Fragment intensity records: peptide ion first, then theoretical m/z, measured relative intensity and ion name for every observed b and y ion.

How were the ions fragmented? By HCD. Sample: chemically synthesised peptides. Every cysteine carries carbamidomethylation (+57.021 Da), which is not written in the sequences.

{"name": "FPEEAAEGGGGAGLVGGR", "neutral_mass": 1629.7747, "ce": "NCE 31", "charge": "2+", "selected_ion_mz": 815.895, "peakList": [[175.119, 3, "y_1"], [232.140, 3, "y_2"], [245.128, 17, "b_2"], [289.162, 21, "y_3"], [374.171, 18, "b_3"], [388.230, 11, "y_4"], [501.314, 1, "y_5"], [503.214, 20, "b_4"], [558.336, 10, "y_6"], [574.251, 13, "b_5"], [629.373, 4, "y_7"], [645.288, 10, "b_6"], [686.394, 8, "y_8"], [742.360, 30, "y_17 2+"], [743.416, 14, "y_9"], [774.330, 9, "b_7"], [800.437, 24, "y_10"], [831.352, 1, "b_8"], [857.459, 100, "y_11"], [986.501, 61, "y_12"], [1057.538, 65, "y_13"], [1128.576, 43, "y_14"], [1130.475, 1, "b_13"], [1243.559, 1, "b_14"], [1257.618, 27, "y_15"], [1386.661, 17, "y_16"]]}

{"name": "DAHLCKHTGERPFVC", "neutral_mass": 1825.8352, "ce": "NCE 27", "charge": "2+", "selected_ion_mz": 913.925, "peakList": [[324.130, 73, "b_3"], [437.214, 37, "b_4"], [522.238, 13, "y_4"], [597.245, 26, "b_5"], [678.339, 17, "y_5"], [725.340, 35, "b_6"], [752.363, 19, "y_12 2+"], [775.370, 15, "b_13 2+"], [820.893, 80, "y_13 2+"], [824.904, 100, "b_14 2+"], [856.411, 92, "y_14 2+"], [864.403, 21, "y_7"], [963.447, 12, "b_8"], [965.451, 35, "y_8"], [1102.510, 74, "y_9"], [1230.605, 25, "y_10"], [1390.635, 49, "y_11"], [1503.719, 24, "y_12"]]}

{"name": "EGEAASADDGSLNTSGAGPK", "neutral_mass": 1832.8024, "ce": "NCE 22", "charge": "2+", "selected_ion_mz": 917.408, "peakList": [[187.071, 6, "b_2"], [244.166, 13, "y_2"], [301.187, 36, "y_3"], [316.114, 20, "b_3"], [372.224, 8, "y_4"], [387.151, 25, "b_4"], [429.246, 20, "y_5"], [458.188, 60, "b_5"], [516.278, 22, "y_6"], [545.220, 25, "b_6"], [616.257, 22, "b_7"], [617.325, 16, "y_7"], [645.302, 4, "y_14 2+"], [688.818, 9, "y_15 2+"], [724.337, 15, "y_16 2+"], [759.855, 27, "y_17 2+"], [824.376, 10, "y_18 2+"], [844.452, 27, "y_9"], [846.311, 19, "b_9"], [903.333, 5, "b_10"], [931.484, 22, "y_10"], [988.506, 50, "y_11"], [990.365, 9, "b_11"], [1103.533, 41, "y_12"], [1218.560, 83, "y_13"], [1289.597, 61, "y_14"], [1318.539, 4, "b_14"], [1376.629, 100, "y_15"], [1447.666, 30, "y_16"], [1518.703, 6, "y_17"], [1533.630, 6, "b_17"], [1590.651, 3, "b_18"]]}

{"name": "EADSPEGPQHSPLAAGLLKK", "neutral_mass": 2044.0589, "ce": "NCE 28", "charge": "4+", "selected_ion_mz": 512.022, "peakList": [[147.113, 2, "y_1"], [201.087, 2, "b_2"], [251.192, 1, "y_4 2+"], [275.208, 2, "y_2"], [279.702, 1, "y_5 2+"], [315.221, 3, "y_6 2+"], [316.114, 1, "b_3"], [350.739, 2, "y_7 2+"], [378.905, 1, "y_11 3+"], [388.292, 1, "y_3"], [403.146, 1, "b_4"], [453.942, 4, "y_13 3+"], [455.808, 7, "y_9 2+"], [472.949, 14, "y_14 3+"], [499.324, 3, "y_10 2+"], [501.376, 1, "y_4"], [515.963, 3, "y_15 3+"], [548.314, 100, "y_16 3+"], [558.397, 6, "y_5"], [567.853, 2, "y_11 2+"], [577.325, 16, "y_17 3+"], [615.667, 4, "y_18 3+"], [629.434, 5, "y_6"], [639.346, 1, "y_19 3+"], [673.305, 1, "b_13 2+"], [680.409, 2, "y_13 2+"], [700.472, 6, "y_7"], [708.920, 8, "y_14 2+"], [773.441, 4, "y_15 2+"], [813.556, 1, "y_8"], [821.967, 4, "y_16 2+"], [910.608, 4, "y_9"], [997.640, 1, "y_10"]]}

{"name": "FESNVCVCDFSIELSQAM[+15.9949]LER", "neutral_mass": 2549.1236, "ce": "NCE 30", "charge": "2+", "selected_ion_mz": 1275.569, "peakList": [[175.119, 21, "y_1"], [277.118, 58, "b_2"], [364.150, 18, "b_3"], [417.246, 13, "y_3"], [478.193, 22, "b_4"], [564.281, 18, "y_4"], [577.262, 98, "b_5"], [635.318, 52, "y_5"], [763.377, 25, "y_6"], [850.409, 90, "y_7"], [963.493, 55, "y_8"], [1092.535, 100, "y_9"], [1205.620, 46, "y_10"], [1292.651, 46, "y_11"], [1439.720, 20, "y_12"], [1554.747, 18, "y_13"], [1714.777, 43, "y_14"]]}

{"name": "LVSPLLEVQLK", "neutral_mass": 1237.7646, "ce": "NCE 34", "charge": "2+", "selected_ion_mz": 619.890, "peakList": [[147.113, 79, "y_1"], [213.160, 100, "b_2"], [260.197, 42, "y_2"], [300.192, 25, "b_3"], [388.255, 15, "y_3"], [470.297, 60, "y_8 2+"], [487.324, 28, "y_4"], [513.813, 16, "y_9 2+"], [616.366, 47, "y_5"], [729.451, 61, "y_6"], [842.535, 31, "y_7"], [939.587, 54, "y_8"], [1026.619, 60, "y_9"]]}

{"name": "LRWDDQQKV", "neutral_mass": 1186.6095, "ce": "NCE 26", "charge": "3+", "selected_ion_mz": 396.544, "peakList": [[118.086, 100, "y_1"], [246.181, 42, "y_2"], [270.192, 82, "b_2"], [286.153, 37, "b_4 2+"], [374.240, 28, "y_3"], [456.272, 31, "b_3"], [571.299, 100, "b_4"], [686.326, 81, "b_5"]]}

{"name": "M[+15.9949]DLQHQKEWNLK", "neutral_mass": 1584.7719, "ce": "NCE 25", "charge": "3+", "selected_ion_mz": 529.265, "peakList": [[147.113, 21, "y_1"], [260.197, 8, "y_2"], [263.070, 31, "b_2"], [374.240, 4, "y_3"], [376.154, 15, "b_3"], [385.169, 5, "b_6 2+"], [409.232, 9, "y_6 2+"], [449.216, 5, "b_7 2+"], [473.261, 17, "y_7 2+"], [504.212, 5, "b_4"], [513.737, 8, "b_8 2+"], [541.791, 34, "y_8 2+"], [560.319, 21, "y_4"], [605.820, 34, "y_9 2+"], [606.777, 2, "b_9 2+"], [641.271, 8, "b_5"], [662.362, 100, "y_10 2+"], [663.798, 8, "b_10 2+"], [689.362, 29, "y_5"], [719.875, 78, "y_11 2+"], [769.330, 5, "b_6"], [817.457, 11, "y_6"], [945.515, 4, "y_7"]]}

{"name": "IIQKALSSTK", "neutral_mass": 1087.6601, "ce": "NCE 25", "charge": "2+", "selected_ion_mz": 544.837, "peakList": [[147.113, 10, "y_1"], [227.175, 43, "b_2"], [248.160, 5, "y_2"], [335.193, 6, "y_3"], [355.234, 28, "b_3"], [422.225, 17, "y_4"], [431.753, 68, "y_8 2+"], [483.329, 4, "b_4"], [488.295, 61, "y_9 2+"], [535.309, 16, "y_5"], [554.366, 9, "b_5"], [606.346, 45, "y_6"], [667.450, 12, "b_6"], [734.441, 52, "y_7"], [754.482, 4, "b_7"], [841.514, 3, "b_8"], [862.499, 100, "y_8"], [942.562, 5, "b_9"], [975.583, 5, "y_9"]]}

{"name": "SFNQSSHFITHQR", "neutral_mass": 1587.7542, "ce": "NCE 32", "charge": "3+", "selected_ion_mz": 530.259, "peakList": [[175.119, 7, "y_1"], [220.622, 1, "y_3 2+"], [235.108, 18, "b_2"], [271.146, 2, "y_4 2+"], [303.178, 7, "y_2"], [327.688, 1, "y_5 2+"], [349.151, 2, "b_3"], [401.222, 2, "y_6 2+"], [440.236, 11, "y_3"], [469.751, 13, "y_7 2+"], [477.209, 1, "b_4"], [513.267, 10, "y_8 2+"], [541.284, 30, "y_4"], [556.783, 27, "y_9 2+"], [620.813, 14, "y_10 2+"], [654.368, 22, "y_5"], [677.834, 100, "y_11 2+"], [751.368, 6, "y_12 2+"], [788.332, 1, "b_7"], [801.437, 24, "y_6"], [935.401, 1, "b_8"], [938.495, 8, "y_7"], [1025.528, 6, "y_8"], [1048.485, 1, "b_9"], [1112.560, 9, "y_9"]]}

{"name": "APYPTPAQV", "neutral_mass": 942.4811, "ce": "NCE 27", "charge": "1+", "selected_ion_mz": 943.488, "peakList": [[169.097, 3, "b_2"], [246.145, 5, "y_2"], [317.182, 1, "y_3"], [332.160, 7, "b_3"], [414.235, 60, "y_4"], [429.213, 4, "b_4"], [515.282, 3, "y_5"], [530.261, 31, "b_5"], [612.335, 100, "y_6"], [627.314, 1, "b_6"], [698.351, 10, "b_7"], [775.398, 25, "y_7"], [826.409, 17, "b_8"], [872.451, 9, "y_8"]]}

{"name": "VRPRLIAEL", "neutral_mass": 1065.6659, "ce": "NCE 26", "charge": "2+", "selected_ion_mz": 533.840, "peakList": [[132.102, 15, "y_1"], [255.169, 4, "b_4 2+"], [256.177, 41, "b_2"], [261.145, 6, "y_2"], [311.711, 2, "b_5 2+"], [332.182, 6, "y_3"], [368.253, 8, "b_6 2+"], [403.772, 11, "b_7 2+"], [406.255, 4, "y_7 2+"], [468.293, 100, "b_8 2+"], [484.306, 7, "y_8 2+"], [509.331, 7, "b_4"], [558.350, 4, "y_5"], [811.504, 98, "y_7"]]}